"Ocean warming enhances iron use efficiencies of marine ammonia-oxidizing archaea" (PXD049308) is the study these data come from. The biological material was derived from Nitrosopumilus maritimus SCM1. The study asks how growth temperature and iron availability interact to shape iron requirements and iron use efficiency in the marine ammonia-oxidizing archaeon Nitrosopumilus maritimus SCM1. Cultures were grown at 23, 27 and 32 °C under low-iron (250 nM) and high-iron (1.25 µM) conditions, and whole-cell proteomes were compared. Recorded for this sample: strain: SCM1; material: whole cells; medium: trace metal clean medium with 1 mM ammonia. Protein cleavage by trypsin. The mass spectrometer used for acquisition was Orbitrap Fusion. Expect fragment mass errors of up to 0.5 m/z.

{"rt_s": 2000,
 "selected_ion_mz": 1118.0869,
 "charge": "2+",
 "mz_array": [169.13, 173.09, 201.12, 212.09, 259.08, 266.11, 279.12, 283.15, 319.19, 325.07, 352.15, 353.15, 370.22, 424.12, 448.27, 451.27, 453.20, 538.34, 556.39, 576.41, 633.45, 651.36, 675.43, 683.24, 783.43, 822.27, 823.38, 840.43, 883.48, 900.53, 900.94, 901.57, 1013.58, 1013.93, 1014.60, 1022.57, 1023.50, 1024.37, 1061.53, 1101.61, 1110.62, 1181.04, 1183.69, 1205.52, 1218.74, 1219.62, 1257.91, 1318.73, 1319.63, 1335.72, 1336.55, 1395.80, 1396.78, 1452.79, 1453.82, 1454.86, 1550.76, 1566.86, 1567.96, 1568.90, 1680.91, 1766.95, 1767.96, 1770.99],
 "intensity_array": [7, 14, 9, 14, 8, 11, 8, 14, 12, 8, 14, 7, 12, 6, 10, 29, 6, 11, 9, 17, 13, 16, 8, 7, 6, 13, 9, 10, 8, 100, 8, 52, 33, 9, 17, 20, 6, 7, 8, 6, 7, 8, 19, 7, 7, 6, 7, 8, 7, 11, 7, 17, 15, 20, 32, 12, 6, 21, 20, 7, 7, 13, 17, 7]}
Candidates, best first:
#1 NPASVSLNGPDGILPQVQETAK, probability 99%
Chemical formula: C96H159N27O34
Monoisotopic mass: 2234.1543 Da
Mass error: +2.2 ppm
Intensity explained: 59%
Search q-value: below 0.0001
Taxon: Nitrosopumilus maritimus
Order taken from the database: N1-P2, P10-D11, G12-I13, P15-Q16, T20-K22
Annotation: 201.12: y2-NH3, 212.09: b2, 266.11: b3-NH3, 283.15: b3, 319.19: y3, 352.15: b4-H2O, 370.22: b4, 448.27: y4, 451.27: b5-H2O, 538.34: b6-H2O, 556.39: b6, 576.41: y5, 651.36: b7-H2O, 675.43: y6, 783.43: b8, 840.43: b9, 883.48: y8-NH3, 900.53: y8, 1013.58: y9, 1183.69: y11, 1205.52: b13-NH3, 1318.73: b14-NH3, 1319.63: b14-NH3 isotope, 1335.72: b14, 1336.55: b14 isotope, 1395.80: y13, 1396.78: y13 isotope, 1452.79: y14, 1566.86: y15, 1567.96: y15 isotope, 1766.95: y17, 1770.99: b18-NH3